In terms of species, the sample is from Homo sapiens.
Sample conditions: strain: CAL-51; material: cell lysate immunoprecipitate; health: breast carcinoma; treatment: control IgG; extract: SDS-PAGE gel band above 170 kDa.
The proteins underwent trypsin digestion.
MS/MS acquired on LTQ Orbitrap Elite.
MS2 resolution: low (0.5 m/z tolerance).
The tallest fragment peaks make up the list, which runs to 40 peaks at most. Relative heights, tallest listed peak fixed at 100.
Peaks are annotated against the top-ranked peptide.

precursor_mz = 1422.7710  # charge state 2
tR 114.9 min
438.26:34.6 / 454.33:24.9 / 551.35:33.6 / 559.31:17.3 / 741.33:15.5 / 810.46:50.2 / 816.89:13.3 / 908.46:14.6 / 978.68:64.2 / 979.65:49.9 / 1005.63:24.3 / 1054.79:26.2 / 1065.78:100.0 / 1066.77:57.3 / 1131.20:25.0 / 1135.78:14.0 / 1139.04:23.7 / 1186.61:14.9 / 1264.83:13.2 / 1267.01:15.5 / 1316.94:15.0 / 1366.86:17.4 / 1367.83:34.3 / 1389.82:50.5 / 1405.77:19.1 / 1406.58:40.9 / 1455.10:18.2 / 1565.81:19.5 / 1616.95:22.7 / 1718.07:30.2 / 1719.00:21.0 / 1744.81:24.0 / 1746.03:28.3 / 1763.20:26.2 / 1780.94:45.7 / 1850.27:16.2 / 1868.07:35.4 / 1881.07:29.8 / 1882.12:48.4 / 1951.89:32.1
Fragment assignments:
454.33  y4
810.46  y7
978.68  y9
1065.78  y10
1366.86  y13
1616.95  y15
1718.07  y16
1881.07  y17
1951.89  y18
1139.04  y21^2+
438.26  b4-18
551.35  b5-18
1763.20  b16-17
979.65  y9 iso1
1066.77  y10 iso1
1719.00  y16 iso1
Best candidate: QTILIPQVAYTYSTTVSPAVQEPPLK (prob. 0.90)
Molecular formula: C131H210N30O40 | Calculated mass: 2843.5321 Da | Intensity explained: 51% | Bonds covered: 10 of 25 | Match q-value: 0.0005 | Organism: Homo sapiens | Stretches of unproven order: Q1-I5, P6-V8, Y12-S13, T14-V16, P18-A19, V20-E22, P23-K26